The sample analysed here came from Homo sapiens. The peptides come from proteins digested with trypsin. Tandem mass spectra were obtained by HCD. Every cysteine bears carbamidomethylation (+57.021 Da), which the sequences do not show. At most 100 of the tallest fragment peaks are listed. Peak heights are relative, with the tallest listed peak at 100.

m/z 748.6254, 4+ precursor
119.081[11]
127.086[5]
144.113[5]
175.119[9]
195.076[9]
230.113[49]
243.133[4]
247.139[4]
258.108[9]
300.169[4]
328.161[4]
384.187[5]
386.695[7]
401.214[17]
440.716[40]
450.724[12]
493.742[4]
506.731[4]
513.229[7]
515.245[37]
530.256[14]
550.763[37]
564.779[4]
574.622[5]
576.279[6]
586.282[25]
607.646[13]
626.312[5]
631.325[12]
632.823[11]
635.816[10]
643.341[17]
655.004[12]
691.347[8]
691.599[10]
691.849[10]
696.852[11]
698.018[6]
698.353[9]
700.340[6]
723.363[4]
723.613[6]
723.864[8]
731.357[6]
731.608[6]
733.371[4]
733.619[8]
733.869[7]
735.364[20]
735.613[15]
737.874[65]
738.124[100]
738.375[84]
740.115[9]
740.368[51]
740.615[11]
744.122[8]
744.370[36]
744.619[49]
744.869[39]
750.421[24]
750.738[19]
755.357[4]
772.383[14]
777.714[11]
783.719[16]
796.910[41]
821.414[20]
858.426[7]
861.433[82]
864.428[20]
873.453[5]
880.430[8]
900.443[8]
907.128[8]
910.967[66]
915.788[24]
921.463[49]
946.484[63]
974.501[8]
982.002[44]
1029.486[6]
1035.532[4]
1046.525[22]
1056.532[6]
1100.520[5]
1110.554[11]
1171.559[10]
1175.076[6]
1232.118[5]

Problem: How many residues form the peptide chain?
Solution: Its length is 25 residues.

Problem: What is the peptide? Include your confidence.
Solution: {"[+43.0058]-TQKEIEQEAAVELSQLRDPQHDLDR": "99%"}

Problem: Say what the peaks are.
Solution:
175.119: y1
230.113: internal EQ-CO
243.133: internal EI
258.108: internal EQ
328.161: y5++
384.187: b3-NH3
386.695: b6++
401.214: b3
440.716: y7++
450.724: b7++
506.731: b8-NH3++
513.229: b4-NH3
515.245: b8++
530.256: b4
550.763: b9++
574.622: y14+++
576.279: y9++
586.282: b10++
607.646: y15+++
626.312: b5-NH3
631.325: y16+++
632.823: y10++
635.816: b11++
643.341: b5
655.004: y17+++
696.852: y11++
698.018: y18+++
698.353: y18+++ iso1
700.340: b12++
731.357: y12-H2O++
740.368: y12++
744.122: prec-H2O++++
744.370: prec-NH3++++
744.619: prec-NH3++++ iso1
744.869: prec-NH3++++ iso2
755.357: b6-NH3
772.383: b6
783.719: y20+++
796.910: y13++
821.414: y21+++
861.433: y14++
864.428: b15++
880.430: y7
900.443: b7
907.128: y23+++
910.967: y15++
946.484: y16++
982.002: y17++
1029.486: b8
1046.525: y18++
1056.532: b18++
1100.520: b9
1110.554: y19++
1171.559: b10
1175.076: y20++

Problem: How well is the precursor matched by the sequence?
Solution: The computed m/z is 748.6246; the error is therefore +1.0 ppm.